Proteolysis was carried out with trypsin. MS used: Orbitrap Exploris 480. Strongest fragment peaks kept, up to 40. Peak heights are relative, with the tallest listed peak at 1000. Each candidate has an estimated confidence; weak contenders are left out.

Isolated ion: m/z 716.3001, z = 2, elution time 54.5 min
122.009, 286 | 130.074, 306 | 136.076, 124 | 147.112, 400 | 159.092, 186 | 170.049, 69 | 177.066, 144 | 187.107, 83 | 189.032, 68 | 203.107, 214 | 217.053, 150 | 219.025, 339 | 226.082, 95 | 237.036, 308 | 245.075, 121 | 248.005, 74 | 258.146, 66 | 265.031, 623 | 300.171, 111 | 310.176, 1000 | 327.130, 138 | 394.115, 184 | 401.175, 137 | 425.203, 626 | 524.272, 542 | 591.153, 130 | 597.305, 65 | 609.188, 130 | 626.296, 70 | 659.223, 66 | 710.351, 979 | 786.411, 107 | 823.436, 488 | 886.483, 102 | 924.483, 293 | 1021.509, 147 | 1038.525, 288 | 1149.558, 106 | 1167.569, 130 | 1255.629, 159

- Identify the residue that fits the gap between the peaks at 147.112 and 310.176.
  A residue mass of 163.063, that of tyrosine (Y), matches the observed gap of 163.064.

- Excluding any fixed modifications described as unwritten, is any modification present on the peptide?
  Yes, it carries methylthio (MMTS) blocking on C1.

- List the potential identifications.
  C[Methylthio]DENTLWVDYK
Match probability: 99%

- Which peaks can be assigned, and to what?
  y2: 310.176
y5: 710.351
y3: 425.203
b2: 265.031
y4: 524.272
y6: 823.436
y1: 147.112
a2: 237.036
y7: 924.483
y8: 1038.525
a1: 122.009
immonium W: 159.092
b5-H2O: 591.153
y9: 1167.569
immonium Y: 136.076
internal DE: 245.075
internal LW: 300.171
y9-H2O: 1149.558

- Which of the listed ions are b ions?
  b2.

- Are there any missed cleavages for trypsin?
  The peptide contains none.

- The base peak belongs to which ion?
  The signal at m/z 310.176 corresponds to y2, namely the last 2 residues (YK), charge 1+.